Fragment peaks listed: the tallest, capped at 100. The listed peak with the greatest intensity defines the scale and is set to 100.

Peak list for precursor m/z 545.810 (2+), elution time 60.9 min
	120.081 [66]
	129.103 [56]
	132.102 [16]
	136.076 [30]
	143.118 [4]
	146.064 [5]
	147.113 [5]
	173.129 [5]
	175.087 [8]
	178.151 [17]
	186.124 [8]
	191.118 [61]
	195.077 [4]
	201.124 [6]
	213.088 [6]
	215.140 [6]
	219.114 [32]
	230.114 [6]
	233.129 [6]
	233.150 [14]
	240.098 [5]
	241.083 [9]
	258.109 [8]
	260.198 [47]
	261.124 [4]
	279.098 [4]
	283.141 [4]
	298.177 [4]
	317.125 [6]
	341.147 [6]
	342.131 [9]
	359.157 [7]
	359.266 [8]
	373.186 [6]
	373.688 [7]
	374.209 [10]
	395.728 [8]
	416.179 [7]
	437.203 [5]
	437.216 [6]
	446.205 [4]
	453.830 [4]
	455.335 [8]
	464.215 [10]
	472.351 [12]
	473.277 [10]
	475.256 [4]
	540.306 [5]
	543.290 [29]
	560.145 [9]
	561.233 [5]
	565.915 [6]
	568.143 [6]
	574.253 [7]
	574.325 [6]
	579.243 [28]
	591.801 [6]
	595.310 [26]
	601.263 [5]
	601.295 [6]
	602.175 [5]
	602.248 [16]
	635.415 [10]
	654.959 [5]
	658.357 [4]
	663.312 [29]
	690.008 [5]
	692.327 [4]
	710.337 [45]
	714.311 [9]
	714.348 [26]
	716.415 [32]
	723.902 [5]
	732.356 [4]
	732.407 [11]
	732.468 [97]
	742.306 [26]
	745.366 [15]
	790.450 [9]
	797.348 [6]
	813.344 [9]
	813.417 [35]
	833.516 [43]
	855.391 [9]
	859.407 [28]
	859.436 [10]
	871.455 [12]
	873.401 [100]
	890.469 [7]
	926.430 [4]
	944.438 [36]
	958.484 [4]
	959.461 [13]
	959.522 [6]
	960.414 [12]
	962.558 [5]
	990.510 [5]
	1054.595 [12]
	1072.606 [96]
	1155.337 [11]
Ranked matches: {"QETPYLVKL": "confident"}
Calculated mass: 1089.6070 Da
Matched intensity: 28%
Measured neutral mass: 1089.605 Da
Order not shown by the fragments: none
Peak annotations:
132.102  y1
136.076  imm. Y
230.114  a2
240.098  b2-H2O
241.083  b2-NH3
258.109  b2
260.198  y2
341.147  b3-H2O
342.131  b3-NH3
359.157  b3
359.266  y3
374.209  internal PYL
472.351  y4
473.277  internal PYLV
475.256  internal TPYL
601.263  b5-H2O
602.248  b5-NH3
635.415  y5
714.348  b6-H2O
732.356  b6
732.468  y6
813.417  b7-H2O
833.516  y7
959.522  b8
962.558  y8
Apparently also in the isolation window: FAYDGKDYL (2+, m/z 546.26): b2 219.114, y5 595.310, y6 710.337, b7 797.348, y7 873.401, y8 944.438, b8 960.414

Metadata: Species: Homo sapiens. HLA-I immunoprecipitation with W6/32 antibody, peptides eluted in 10% acetic acid, fractionated by RP-HPLC (odd/even pools), analysed on Ultimate 3000 RSLCnano with Fusion Lumos, C18 column, DDA, label-free. The sample: strain: ECN90 beta-cell line; material: pancreatic beta cells; treatment: interferon-alpha; fraction: odd HPLC fractions pool. A protease was not used on the sample before the peptides were measured.